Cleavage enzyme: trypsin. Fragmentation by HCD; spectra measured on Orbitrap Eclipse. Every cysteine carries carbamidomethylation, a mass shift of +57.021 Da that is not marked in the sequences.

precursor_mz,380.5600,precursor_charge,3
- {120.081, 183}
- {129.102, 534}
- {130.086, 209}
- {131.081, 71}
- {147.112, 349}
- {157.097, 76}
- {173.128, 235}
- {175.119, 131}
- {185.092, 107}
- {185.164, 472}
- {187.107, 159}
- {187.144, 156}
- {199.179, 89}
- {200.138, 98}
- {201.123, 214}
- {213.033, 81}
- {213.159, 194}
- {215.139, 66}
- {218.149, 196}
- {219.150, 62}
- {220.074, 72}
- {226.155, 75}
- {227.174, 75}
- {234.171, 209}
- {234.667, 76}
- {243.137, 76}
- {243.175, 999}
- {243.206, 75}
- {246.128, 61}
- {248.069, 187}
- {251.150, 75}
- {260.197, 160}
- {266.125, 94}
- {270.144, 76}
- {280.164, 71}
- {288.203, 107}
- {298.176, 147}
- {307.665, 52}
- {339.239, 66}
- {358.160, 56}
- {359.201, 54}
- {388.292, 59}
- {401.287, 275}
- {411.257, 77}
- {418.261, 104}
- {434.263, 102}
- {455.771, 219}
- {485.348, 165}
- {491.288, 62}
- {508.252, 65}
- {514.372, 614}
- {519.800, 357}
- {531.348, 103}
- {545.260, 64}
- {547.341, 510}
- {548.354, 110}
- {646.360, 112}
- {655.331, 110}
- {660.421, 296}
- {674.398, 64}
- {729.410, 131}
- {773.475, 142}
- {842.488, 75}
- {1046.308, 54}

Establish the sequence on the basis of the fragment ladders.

Taking the precursor at m/z 380.5600 with its charge of 3+, we get a neutral mass of 1138.658 Da.

y series, C-terminal residue first, counted from water plus a proton (19.018):
y1 147.112: +128.094 = K
y2 260.197: +113.085 = L/I
y3 388.292: +128.095 = K
y4 485.348: +97.056 = P
y6 729.410: +244.062 = possibly D + E
y7 842.488: +113.078 = L/I
Difference between MH+ and the last y ion: 297.18 = a gap, not read here

The b series is read from the N-terminus and starts from a proton (1.007):
b2 185.092: +184.085 = possibly P + S
b3 298.176: +113.084 = L/I
b4 411.257: +113.081 = L/I
b6 655.331: +244.074 = possibly D + E, or M(+15.99) + P

Reading, N- to C-terminus: [184.085]LL[244.074]PKLK (unresolved stretches are given as masses). I and L are not distinguished.

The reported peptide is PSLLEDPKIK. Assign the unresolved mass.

184.085 Da is PS, whose residues add up to 184.085.
244.074 Da is ED, whose residues add up to 244.070.
Its calculated mass is 1138.660 Da, and the precursor gives 1138.658.

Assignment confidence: very high
Labelled peaks:
m/z 147.112: y1
m/z 260.197: y2
m/z 388.292: y3
m/z 485.348: y4
m/z 243.175: y4++
m/z 729.410: y6
m/z 842.488: y7
m/z 185.092: b2
m/z 298.176: b3
m/z 411.257: b4
m/z 655.331: b6
m/z 129.102: y1-H2O
m/z 130.086: y1-NH3
m/z 234.667: y4-NH3++
m/z 280.164: b3-H2O
m/z 157.097: a2
m/z 339.239: int PKI
m/z 358.160: int LED